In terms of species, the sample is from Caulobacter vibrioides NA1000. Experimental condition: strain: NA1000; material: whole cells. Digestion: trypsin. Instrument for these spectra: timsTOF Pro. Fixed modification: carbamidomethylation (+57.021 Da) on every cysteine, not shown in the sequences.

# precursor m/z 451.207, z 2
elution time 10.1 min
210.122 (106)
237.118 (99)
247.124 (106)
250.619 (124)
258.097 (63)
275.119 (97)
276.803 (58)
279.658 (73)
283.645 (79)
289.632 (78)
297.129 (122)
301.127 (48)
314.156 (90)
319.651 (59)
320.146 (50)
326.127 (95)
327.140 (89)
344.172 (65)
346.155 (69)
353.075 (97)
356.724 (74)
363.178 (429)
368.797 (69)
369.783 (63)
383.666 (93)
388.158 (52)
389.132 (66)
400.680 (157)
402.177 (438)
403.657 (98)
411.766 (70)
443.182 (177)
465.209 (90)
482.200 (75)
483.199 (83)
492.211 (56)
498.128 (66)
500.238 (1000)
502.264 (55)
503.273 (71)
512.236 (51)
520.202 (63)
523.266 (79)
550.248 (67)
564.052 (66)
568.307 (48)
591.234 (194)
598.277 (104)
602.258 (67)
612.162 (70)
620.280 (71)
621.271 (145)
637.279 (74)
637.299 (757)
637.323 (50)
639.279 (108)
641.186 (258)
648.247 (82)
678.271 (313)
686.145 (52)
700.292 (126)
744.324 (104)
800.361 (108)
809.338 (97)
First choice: TYHHMGR
P(correct): 98%
Chemical formula: C38H56N14O10S
Monoisotopic mass: 900.4025 Da
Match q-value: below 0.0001
Organism: Caulobacter vibrioides
Precursor neutral mass: 900.399 Da
Fragment assignments:
250.619  y4(2+)
326.127  internal-HMG
346.155  y3-NH3
363.178  y3
400.680  y6(2+)
402.177  b3
500.238  y4
620.280  y5-NH3
637.299  y5
800.361  y6